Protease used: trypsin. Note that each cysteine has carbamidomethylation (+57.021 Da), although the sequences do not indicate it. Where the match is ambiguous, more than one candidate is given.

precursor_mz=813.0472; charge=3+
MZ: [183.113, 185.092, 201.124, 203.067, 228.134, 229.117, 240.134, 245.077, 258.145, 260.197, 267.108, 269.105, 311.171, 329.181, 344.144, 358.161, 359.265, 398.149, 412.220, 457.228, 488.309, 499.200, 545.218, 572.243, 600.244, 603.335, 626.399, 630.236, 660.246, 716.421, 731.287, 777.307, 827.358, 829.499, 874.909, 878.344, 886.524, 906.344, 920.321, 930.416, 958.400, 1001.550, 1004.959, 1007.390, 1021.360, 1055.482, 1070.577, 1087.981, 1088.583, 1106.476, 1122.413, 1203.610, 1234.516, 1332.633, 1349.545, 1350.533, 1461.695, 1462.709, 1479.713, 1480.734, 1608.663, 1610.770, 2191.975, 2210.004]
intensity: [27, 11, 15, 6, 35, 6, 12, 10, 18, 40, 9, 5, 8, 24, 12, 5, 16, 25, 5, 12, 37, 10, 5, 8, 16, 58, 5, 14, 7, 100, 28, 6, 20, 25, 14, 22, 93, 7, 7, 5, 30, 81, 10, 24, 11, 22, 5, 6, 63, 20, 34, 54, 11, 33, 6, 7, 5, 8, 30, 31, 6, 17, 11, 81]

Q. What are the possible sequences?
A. {"AGVTTMEHMFEDSN[Deamidated]GLLDEVLK": 0.99}

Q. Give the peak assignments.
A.
VT-H2O internal	183.113
VT internal	201.124
DS internal	203.067
b3	228.134
LD internal	229.117
GVT-H2O internal	240.134
ED internal	245.077
GVT internal	258.145
y2	260.197
EH internal	267.108
HM internal	269.105
b4-H2O	311.171
b4	329.181
DEV internal	344.144
LDE internal	358.161
y3	359.265
MEH internal	398.149
b5-H2O	412.220
LDEV internal	457.228
y4	488.309
TMEH internal	499.200
EHMF internal	545.218
y5	603.335
y6	716.421
b8	827.358
y7	829.499
y8	886.524
y16-NH3++	930.416
b9	958.400
y9	1001.550
y10-H2O	1070.577
y10	1088.583
y11	1203.610
b11	1234.516
y12	1332.633
b12	1349.545
y13-H2O	1461.695
y13-NH3	1462.709
y13	1479.713
y14	1610.770
y19-H2O	2191.975
y19	2210.004

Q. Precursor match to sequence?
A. Calculation gives m/z 813.0469, hence an error of +0.4 ppm.

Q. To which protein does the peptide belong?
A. Amidohydrolase-related domain-containing protein (SMACR_05765, A0A8S8ZPP5), residues 299 to 320.

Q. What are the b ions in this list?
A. b3, b4, b8, b9, b11 and b12.